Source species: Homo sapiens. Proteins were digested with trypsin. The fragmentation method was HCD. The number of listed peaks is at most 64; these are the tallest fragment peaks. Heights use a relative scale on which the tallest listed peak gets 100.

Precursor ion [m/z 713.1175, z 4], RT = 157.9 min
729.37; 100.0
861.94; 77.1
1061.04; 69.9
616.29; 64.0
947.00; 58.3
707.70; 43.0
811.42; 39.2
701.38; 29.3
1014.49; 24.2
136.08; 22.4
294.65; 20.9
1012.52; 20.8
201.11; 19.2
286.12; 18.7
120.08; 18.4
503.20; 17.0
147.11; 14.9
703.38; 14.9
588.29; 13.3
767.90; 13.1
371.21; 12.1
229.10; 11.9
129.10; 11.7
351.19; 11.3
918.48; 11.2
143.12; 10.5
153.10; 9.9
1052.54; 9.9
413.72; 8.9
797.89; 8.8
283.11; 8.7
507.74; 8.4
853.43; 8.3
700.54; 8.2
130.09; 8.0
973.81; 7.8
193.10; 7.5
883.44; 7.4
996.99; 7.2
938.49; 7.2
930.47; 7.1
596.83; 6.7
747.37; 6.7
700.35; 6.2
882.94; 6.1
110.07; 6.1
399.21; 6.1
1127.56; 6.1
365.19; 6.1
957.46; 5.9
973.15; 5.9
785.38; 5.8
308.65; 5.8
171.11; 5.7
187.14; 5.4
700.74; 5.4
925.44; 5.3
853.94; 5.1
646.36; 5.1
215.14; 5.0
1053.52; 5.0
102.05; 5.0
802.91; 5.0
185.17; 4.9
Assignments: y1 = 147.11 | y10++ = 596.83 | y11++ = 646.36 | y12++ = 703.38 | y13++ = 767.90 | y14++ = 811.42 | y15++ = 861.94 | y16++ = 918.48 | y17++ = 947.00 | y18++ = 1012.52 | y19++ = 1061.04 | y19+++ = 707.70 | b4 = 503.20 | b5 = 616.29 | b5++ = 308.65 | b6 = 729.37 | b6++ = 365.19 | b7++ = 413.72 | b8 = 957.46 | b9 = 1014.49 | b9++ = 507.74 | y1-H2O = 129.10 | y1-NH3 = 130.09 | y14-NH3++ = 802.91 | y15-NH3++ = 853.43 | a5 = 588.29 | a6 = 701.38 | int(GI-CO) = 143.12 | int(GI) = 171.11 | int(IT-CO) = 187.14 | int(PM-CO) = 201.11 | int(IT) = 215.14 | int(PM) = 229.10 | int(PMG) = 286.12 | int(IPMG) = 399.21 | immonium E = 102.05 | immonium F = 120.08
Matches:
1. ARDC(cam)LIPMGITSENVAERFGISREK (0.99)
Modifications: carbamidomethylation on C4 | Formula: C120H201N37O39S2 | Calculated monoisotopic mass: 2848.4324 Da | Precursor mass error: +3.0 ppm | Share of listed intensity explained: 78% | Backbone bonds with an ion: 13 of 24 | From protein: 3-ketoacyl-CoA thiolase, peroxisomal (ACAA1, P09110) | Neutral mass: 2848.441 Da | Order taken from the database: A1-C4, A16-E24